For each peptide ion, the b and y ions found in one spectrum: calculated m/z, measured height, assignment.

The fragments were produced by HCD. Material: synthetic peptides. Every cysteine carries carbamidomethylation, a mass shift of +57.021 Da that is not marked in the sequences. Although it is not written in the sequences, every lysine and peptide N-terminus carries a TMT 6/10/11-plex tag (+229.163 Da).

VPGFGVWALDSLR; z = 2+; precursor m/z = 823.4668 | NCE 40
BEGIN PEAKS
375.235, 999 = y3
329.239, 969 = b1
175.119, 400 = y1
1317.695, 250 = y12
786.471, 110 = b6
687.403, 90 = b5
860.462, 80 = y7
288.203, 70 = y2
490.262, 70 = y4
674.383, 70 = y6
1016.552, 60 = y9
483.313, 40 = b3
603.346, 40 = y5
1220.642, 40 = y11
426.291, 20 = b2
630.381, 20 = b4
959.531, 20 = y8
972.550, 20 = b7
1043.588, 20 = b8
1163.621, 20 = y10
END PEAKS

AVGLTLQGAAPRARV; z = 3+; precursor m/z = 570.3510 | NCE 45
BEGIN PEAKS
457.297, 999 = b3
570.381, 749 = b4
671.429, 549 = b5
301.207, 430 = b1
400.276, 280 = b2
655.389, 90 = y13^2
345.224, 70 = y3
784.513, 70 = b6
797.474, 60 = y8
274.187, 40 = y2
925.533, 40 = y9
299.693, 30 = y5^2
598.378, 30 = y5
704.923, 30 = y14^2
740.453, 30 = y7
463.270, 20 = y9^2
519.812, 20 = y10^2
669.415, 20 = y6
718.433, 20 = b13^2
1038.617, 20 = y10
1040.630, 20 = b9
1139.664, 20 = y11
335.211, 10 = y6^2
682.914, 10 = b12^2
1309.770, 10 = y13
END PEAKS

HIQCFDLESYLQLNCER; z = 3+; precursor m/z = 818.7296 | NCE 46
BEGIN PEAKS
367.229, 999 = b1
480.313, 519 = b2
608.372, 390 = b3
175.119, 240 = y1
304.690, 230 = b3^2
515.753, 170 = b6^2
1030.498, 170 = b6
384.705, 130 = b4^2
691.319, 130 = y5
578.235, 100 = y4
819.378, 100 = y6
768.402, 90 = b4
932.462, 80 = y7
304.162, 50 = y2
464.192, 50 = y3
1182.557, 40 = y9
184.118, 30 = b1^2
915.471, 30 = b5
1095.525, 20 = y8
1143.582, 10 = b7
END PEAKS

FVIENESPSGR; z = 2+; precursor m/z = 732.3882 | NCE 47
BEGIN PEAKS
377.239, 999 = b1
476.307, 759 = b2
503.257, 370 = y5
589.391, 330 = b3
175.119, 310 = y1
416.225, 300 = y4
718.434, 280 = b4
832.477, 150 = b5
746.343, 120 = y7
232.140, 90 = y2
319.172, 90 = y3
875.385, 50 = y8
961.519, 50 = b6
988.469, 50 = y9
632.300, 40 = y6
1087.538, 40 = y10
1048.551, 10 = b7
END PEAKS

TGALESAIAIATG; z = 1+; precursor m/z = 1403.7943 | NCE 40
BEGIN PEAKS
459.276, 999 = b3
701.403, 919 = b5
788.435, 919 = b6
859.472, 599 = b7
572.361, 519 = b4
388.239, 450 = b2
331.218, 230 = b1
972.556, 200 = b8
1043.593, 100 = b9
END PEAKS

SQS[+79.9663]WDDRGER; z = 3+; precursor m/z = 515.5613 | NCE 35
BEGIN PEAKS
316.659, 999 = y5^2
259.146, 240 = y4^2
175.119, 140 = y1
467.212, 90 = y7^2
361.183, 60 = y3
374.173, 40 = y6^2
445.261, 40 = b2
317.202, 30 = b1
517.284, 10 = y4
END PEAKS

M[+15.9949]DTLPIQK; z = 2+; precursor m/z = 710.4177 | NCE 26
BEGIN PEAKS
714.471, 999 = y4
928.603, 380 = y6
706.364, 360 = b4
376.276, 260 = y1
492.233, 250 = b2
504.334, 220 = y2
827.555, 210 = y5
593.280, 150 = b3
1043.630, 150 = y7
377.206, 120 = b1
916.501, 120 = b6
1044.560, 100 = b7
END PEAKS